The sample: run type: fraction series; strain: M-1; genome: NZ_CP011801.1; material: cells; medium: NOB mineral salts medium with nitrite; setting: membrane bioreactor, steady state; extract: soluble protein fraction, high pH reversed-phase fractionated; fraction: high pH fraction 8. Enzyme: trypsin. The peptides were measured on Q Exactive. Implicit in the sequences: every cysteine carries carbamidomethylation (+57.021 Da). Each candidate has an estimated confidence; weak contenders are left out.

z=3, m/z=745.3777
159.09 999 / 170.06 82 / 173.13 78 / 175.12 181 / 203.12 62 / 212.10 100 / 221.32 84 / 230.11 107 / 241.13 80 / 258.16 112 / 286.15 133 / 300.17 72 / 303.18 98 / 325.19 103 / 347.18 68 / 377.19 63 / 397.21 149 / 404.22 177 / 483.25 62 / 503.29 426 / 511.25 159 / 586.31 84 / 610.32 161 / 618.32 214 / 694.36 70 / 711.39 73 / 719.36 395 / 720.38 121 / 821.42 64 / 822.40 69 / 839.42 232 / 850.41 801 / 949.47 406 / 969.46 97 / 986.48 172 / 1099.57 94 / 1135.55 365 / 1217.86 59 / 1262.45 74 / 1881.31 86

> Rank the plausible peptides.
1. NPLGEVTQFIWVMTDVTQR (prob. 0.99)

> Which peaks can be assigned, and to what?
159.09 is imm(W) | 175.12 is y1+ | 212.10 is b2+ | 230.11 is TQ internal | 286.15 is y2-NH3+ | 300.17 is IW internal | 303.18 is y2+ | 325.19 is b3+ | 397.21 is PLGE internal | 404.22 is y3+ | 483.25 is a5+ | 503.29 is y4+ | 511.25 is b5+ | 610.32 is b6+ | 618.32 is y5+ | 719.36 is y6+ | 821.42 is b8-H2O+ | 822.40 is b8-NH3+ | 839.42 is b8+ | 850.41 is y7+ | 949.47 is y8+ | 969.46 is b9-NH3+ | 986.48 is b9+ | 1099.57 is b10+ | 1135.55 is y9+

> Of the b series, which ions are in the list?
b2, b3, b5, b6, b8, b9 and b10.

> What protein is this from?
histidine kinase (NITMOv2_0173, A0A0K2G6N9), residues 129 to 147.

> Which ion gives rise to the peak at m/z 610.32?
m/z 610.32 = b6+; the first 6 residues (NPLGEV), charge 1+.